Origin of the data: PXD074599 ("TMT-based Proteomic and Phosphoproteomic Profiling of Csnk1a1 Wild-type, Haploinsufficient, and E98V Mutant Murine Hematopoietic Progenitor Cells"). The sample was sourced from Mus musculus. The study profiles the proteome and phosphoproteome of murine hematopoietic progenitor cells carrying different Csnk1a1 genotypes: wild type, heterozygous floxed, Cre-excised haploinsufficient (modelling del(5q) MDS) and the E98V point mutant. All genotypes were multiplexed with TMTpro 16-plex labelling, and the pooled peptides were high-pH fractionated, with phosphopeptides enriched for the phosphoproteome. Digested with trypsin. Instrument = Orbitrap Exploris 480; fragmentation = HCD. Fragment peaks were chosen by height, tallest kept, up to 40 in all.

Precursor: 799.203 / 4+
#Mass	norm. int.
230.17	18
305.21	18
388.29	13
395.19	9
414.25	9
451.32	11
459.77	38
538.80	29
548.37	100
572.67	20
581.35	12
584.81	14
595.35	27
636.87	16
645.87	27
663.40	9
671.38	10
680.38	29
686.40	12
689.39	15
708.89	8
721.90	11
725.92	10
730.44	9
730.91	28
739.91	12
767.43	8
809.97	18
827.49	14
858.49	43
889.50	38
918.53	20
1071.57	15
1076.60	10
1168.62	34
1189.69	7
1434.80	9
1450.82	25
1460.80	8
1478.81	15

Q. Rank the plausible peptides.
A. [TMTpro]-RQTLDASLTSTPPAEK[TMTpro]PEDPK[TMTpro] [99%]

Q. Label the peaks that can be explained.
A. 451.32 [y1+], 548.37 [y2+], 663.40 [y3+], 889.50 [y5+], 725.92 [y7++], 809.97 [y9++], 858.49 [y10++], 572.67 [y10+++], 918.53 [b5+], 459.77 [b5++], 1076.60 [b7+], 538.80 [b7++], 1189.69 [b8+], 595.35 [b8++], 645.87 [b9++], 689.39 [b10++], 1478.81 [b11+], 739.91 [b11++], 636.87 [b9-H2O++], 680.38 [b10-H2O++], 1460.80 [b11-H2O+], 730.91 [b11-H2O++], 1450.82 [a11+], 395.19 [PPAE internal], 730.44 [PAEK[TMTpro] internal], 827.49 [PPAEK[TMTpro] internal], 305.21 [intact tag]